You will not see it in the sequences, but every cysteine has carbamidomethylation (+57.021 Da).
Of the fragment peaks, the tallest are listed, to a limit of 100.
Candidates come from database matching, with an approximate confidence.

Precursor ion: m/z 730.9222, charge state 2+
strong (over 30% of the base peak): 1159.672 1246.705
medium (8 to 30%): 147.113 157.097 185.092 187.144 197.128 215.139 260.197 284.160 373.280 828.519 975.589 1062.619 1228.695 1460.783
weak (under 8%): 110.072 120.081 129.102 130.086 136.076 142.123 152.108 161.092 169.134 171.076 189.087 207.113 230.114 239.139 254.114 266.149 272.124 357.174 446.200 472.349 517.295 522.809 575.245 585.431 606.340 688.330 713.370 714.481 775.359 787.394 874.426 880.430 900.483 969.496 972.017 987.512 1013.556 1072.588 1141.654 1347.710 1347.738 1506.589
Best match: ITSPSFNELVILK
Estimated confidence: 0.99
Chemical formula: C68H113N15O20; Calculated mass: 1459.8286 Da; Mass error: +0.8 ppm; Share of listed intensity explained: 82%; Bonds covered: 11 of 12; Measured neutral mass: 1459.830 Da; Order taken from the database: I1-T2
Peak annotations:
* 1159.672 = y10
* 1246.705 = y11
* 197.128 = b2-18
* 1228.695 = y11-18
* 1062.619 = y9
* 284.160 = b3-18
* 187.144 = a2
* 975.589 = y8
* 260.197 = y2
* 185.092 = int SP
* 215.139 = b2
* 828.519 = y7
* 147.113 = y1
* 157.097 = int SP-28
* 373.280 = y3
* 472.349 = y4
* 129.102 = y1-18
* 585.431 = y5
* 171.076 = int TS-18
* 130.086 = y1-17
* 688.330 = int PSFNEL
* 1141.654 = y10-18
* 254.114 = int SPS-18
* 714.481 = y6
* 120.081 = imm(F)
* 575.245 = int PSFNE
* 272.124 = int SPS
* 189.087 = int TS
* 446.200 = int PSFN
* 357.174 = int NEL
* 161.092 = int TS-28
* 522.809 = y9-18^2

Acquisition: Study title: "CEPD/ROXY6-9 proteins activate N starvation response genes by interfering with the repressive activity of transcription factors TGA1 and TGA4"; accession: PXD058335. Sample source (organism): Arabidopsis thaliana. Digestion was done with trypsin. What were the spectra measured on? Q Exactive HF. Where isotope peaks gave a fragment's charge, it was converted to its singly charged m/z.